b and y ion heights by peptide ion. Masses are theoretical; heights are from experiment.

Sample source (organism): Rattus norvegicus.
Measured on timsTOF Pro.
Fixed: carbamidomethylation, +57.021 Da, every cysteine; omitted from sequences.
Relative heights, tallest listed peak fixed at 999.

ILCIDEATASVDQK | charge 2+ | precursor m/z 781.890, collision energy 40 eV
576.299; 999 <y5>,
744.360; 395 <b6>,
748.384; 616 <y7>,
819.421; 987 <y8>,
948.463; 767 <y9>,
1063.490; 697 <y10>,
1176.574; 604 <y11>,
1336.605; 221 <y12>,
1449.689; 534 <y13>

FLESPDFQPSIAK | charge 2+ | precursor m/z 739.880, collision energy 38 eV
218.150; 563 <y2>,
261.160; 405 <b2>,
390.202; 425 <b3>,
477.234; 266 <b4>,
515.319; 999 <y5>,
643.377; 184 <y6>,
790.446; 123 <y7>,
836.383; 282 <b7>,
905.473; 379 <y8>,
964.441; 446 <b8>,
1002.525; 56 <y9>,
1061.494; 108 <b9>,
1089.557; 318 <y10>,
1148.526; 292 <b10>,
1218.600; 113 <y11>

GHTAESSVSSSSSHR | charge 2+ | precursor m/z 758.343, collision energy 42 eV
486.242; 780 <y4>,
933.438; 385 <y9>,
1020.470; 281 <y10>,
1149.513; 999 <y11>,
1321.598; 416 <y13>

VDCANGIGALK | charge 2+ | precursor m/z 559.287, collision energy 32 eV
215.103; 999 <b2>,
260.197; 226 <y2>,
331.234; 547 <y3>,
375.133; 364 <b3>,
388.255; 295 <y4>,
558.361; 358 <y6>,
560.213; 283 <b5>,
672.404; 565 <y7>,
730.319; 119 <b7>,
743.441; 836 <y8>,
903.472; 521 <y9>,
1018.499; 119 <y10>

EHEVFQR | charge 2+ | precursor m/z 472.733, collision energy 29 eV
267.109; 130 <b2>,
303.178; 236 <y2>,
396.151; 233 <b3>,
450.246; 343 <y3>,
495.220; 61 <b4>,
549.314; 553 <y4>,
642.288; 62 <b5>,
678.357; 999 <y5>,
770.347; 58 <b6>,
815.416; 112 <y6>

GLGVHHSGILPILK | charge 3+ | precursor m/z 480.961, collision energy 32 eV
260.197; 434 <y2>,
373.191; 688 <b8(2+)>,
373.281; 547 <y3>,
470.334; 942 <y4>,
557.840; 509 <y10(2+)>,
583.418; 94 <y5>,
607.374; 613 <y11(2+)>,
635.885; 792 <y12(2+)>,
688.353; 254 <b7>,
696.502; 471 <y6>,
745.374; 999 <b8>,
753.523; 283 <y7>,
840.555; 679 <y8>,
858.458; 528 <b9>,
971.542; 386 <b10>,
977.614; 292 <y9>

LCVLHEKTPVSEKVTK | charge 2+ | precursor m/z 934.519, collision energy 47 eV
248.160; 713 <y2>,
274.122; 824 <b2>,
347.229; 719 <y3>,
373.190; 356 <b3>,
475.324; 280 <y4>,
604.366; 286 <y5>,
623.333; 230 <b5>,
752.376; 405 <b6>,
880.471; 999 <b7>,
887.520; 461 <y8>,
988.567; 713 <y9>,
1116.662; 280 <y10>,
1245.705; 168 <y11>

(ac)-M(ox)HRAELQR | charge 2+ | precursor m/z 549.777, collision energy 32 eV
416.262; 583 <y3>,
483.213; 360 <b3>,
545.304; 182 <y4>,
616.341; 999 <y5>,
683.293; 210 <b5>,
772.442; 150 <y6>,
909.501; 377 <y7>

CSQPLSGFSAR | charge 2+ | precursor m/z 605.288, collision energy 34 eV
376.129; 472 <b3>,
537.278; 417 <y5>,
624.310; 189 <y6>,
737.394; 527 <y7>,
834.447; 999 <y8>,
962.505; 440 <y9>,
1049.537; 197 <y10>

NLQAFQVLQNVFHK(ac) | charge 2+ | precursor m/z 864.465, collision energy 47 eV
356.193; 381 <b3>,
427.230; 156 <b4>,
572.319; 293 <y4>,
574.298; 325 <b5>,
686.362; 312 <y5>,
801.425; 325 <b7>,
814.421; 961 <y6>,
914.509; 231 <b8>,
927.505; 999 <y7>,
1026.573; 312 <y8>,
1154.632; 56 <y9>,
1301.700; 462 <y10>,
1372.737; 269 <y11>,
1500.796; 231 <y12>